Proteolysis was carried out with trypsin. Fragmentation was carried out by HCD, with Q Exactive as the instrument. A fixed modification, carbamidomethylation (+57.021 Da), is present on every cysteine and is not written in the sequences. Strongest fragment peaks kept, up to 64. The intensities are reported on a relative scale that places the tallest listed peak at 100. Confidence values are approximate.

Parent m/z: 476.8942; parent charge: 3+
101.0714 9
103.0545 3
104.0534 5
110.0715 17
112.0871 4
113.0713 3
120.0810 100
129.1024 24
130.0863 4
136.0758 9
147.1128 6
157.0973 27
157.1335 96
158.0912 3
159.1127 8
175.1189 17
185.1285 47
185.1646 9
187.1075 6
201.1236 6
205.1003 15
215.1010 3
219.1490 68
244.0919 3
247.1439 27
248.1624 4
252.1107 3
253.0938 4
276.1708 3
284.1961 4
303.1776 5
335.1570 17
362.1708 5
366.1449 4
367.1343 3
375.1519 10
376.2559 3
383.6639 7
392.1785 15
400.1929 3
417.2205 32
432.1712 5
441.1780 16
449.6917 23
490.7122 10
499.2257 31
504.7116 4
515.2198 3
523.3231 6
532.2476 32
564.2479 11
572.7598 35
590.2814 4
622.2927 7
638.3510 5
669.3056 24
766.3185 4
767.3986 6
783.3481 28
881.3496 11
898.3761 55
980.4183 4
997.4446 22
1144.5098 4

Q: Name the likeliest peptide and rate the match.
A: TMQDSVEDFKTK (confidence 0.99)

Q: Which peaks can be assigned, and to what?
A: y1 (147.1128), y2 (248.1624), y3 (376.2559), y4 (523.3231), y5 (638.3510), y6 (767.3986), y1-H2O (129.1024), y1-NH3 (130.0863), y10-NH3^2 (590.2814), a2 (205.1003), imm. Q (101.0714), imm. M (104.0534), imm. F (120.0810)
Probably mixed in: ALVFVDNHDNQR (3+), giving y1 (175.1189), b2 (185.1285), b3 (284.1961), y2 (303.1776), y3 (417.2205), y4 (532.2476), y5 (669.3056), y6 (783.3481), y7 (898.3761), y8 (997.4446), y9 (1144.5098)